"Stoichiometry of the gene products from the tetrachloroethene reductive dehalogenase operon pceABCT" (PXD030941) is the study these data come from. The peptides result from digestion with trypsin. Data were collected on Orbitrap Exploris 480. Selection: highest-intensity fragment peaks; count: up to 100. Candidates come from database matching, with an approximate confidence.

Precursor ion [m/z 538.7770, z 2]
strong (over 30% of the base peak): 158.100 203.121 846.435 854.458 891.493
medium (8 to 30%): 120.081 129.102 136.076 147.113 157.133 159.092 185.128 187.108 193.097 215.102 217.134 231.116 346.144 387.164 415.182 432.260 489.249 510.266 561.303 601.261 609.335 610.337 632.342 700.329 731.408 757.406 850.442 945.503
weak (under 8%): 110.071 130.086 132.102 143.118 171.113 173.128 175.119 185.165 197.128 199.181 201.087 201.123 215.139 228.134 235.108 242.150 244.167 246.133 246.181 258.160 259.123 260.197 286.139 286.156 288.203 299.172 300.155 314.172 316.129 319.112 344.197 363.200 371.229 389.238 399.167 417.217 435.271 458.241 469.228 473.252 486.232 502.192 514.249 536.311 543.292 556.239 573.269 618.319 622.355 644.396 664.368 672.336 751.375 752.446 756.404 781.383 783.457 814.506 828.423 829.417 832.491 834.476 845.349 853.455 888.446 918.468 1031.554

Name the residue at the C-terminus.
K, that is, lysine.

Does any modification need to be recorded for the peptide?
The answer is no.

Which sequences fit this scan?
MVDVAEWVK (prob. 99%)

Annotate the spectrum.
129.10 is y1-18 | 130.09 is y1-17 | 147.11 is y1 | 159.09 is imm W | 203.12 is a2 | 231.12 is b2 | 246.18 is y2 | 286.14 is internal-DVA | 300.16 is internal-VAE | 314.17 is internal-VDV | 346.14 is b3 | 387.16 is internal-AEW | 415.18 is internal-DVAE | 432.26 is y3 | 473.25 is y8^2 | 486.23 is internal-VAEW | 543.29 is y4-18 | 561.30 is y4 | 632.34 is y5 | 731.41 is y6 | 828.42 is y7-18 | 829.42 is y7-17 | 846.44 is y7 | 945.50 is y8

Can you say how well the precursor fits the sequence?
That is an error of +2.1 ppm, since the calculated m/z is 538.7759.

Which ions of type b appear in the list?
b2 and b3.

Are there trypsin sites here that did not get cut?
The peptide contains none.